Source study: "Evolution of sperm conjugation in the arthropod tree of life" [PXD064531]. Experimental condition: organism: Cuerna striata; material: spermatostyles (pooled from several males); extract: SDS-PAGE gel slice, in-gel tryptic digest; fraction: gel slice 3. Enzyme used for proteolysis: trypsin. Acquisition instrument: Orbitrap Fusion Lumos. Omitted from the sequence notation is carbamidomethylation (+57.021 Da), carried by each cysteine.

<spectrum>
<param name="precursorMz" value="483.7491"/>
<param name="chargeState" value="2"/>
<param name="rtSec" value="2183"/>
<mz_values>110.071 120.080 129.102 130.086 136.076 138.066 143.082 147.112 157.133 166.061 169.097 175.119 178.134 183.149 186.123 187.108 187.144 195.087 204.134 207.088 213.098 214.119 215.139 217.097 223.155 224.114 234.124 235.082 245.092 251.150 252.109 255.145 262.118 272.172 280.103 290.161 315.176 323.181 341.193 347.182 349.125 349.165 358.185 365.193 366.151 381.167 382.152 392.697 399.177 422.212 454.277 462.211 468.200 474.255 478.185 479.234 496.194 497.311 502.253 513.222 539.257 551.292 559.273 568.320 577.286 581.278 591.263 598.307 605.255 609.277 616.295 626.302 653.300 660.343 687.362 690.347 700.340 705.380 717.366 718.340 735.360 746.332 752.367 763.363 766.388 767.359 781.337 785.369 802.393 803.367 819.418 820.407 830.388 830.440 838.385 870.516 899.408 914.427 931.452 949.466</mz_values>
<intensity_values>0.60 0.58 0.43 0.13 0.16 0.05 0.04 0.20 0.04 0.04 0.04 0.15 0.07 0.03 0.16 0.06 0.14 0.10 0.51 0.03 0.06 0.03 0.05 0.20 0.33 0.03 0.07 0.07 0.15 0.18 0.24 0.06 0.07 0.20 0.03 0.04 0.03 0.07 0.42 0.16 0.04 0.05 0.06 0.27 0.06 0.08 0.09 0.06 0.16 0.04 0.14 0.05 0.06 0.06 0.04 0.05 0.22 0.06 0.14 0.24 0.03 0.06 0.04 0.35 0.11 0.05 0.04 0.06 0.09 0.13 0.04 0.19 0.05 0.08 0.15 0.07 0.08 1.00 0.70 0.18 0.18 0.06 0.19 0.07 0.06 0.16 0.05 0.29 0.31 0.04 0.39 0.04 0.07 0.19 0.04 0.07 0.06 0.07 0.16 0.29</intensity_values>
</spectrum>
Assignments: 705.380 is y6 | 110.071 is H immonium | 120.080 is F immonium | 204.134 is y2 | 129.102 is y1-H2O | 341.193 is y3 | 819.418 is y7 | 568.320 is y5 | 223.155 is IH-CO internal | 802.393 is y7-NH3 | 365.193 is HNI internal | 513.222 is b4 | 252.109 is NH internal | 496.194 is b4-NH3 | 147.112 is y1 | 626.302 is b5 | 251.150 is IH internal | 399.177 is b3 | 186.123 is y2-H2O | 245.092 is b2-NH3 | 454.277 is y4 | 502.253 is HNIH internal | 130.086 is y1-NH3 | 609.277 is b5-NH3 | 195.087 is HG internal | 382.152 is b3-NH3 | 381.167 is b3-H2O | 262.118 is b2 | 234.124 is a2 | 763.363 is b6 | 323.181 is y3-H2O | 746.332 is b6-NH3 | 187.108 is y2-NH3 | 366.151 is NHN internal | 551.292 is y5-NH3 | 598.307 is a5 | 479.234 is NHNI internal | 422.212 is NIHG internal | 224.114 is NH-CO internal
Proposed sequence: FNHNIHGK - 0.99
Modified residues: none
Molecular formula: C43H63N15O11
Calculated monoisotopic mass: 965.4831 Da
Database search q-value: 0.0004
Residues whose order the peaks leave open: none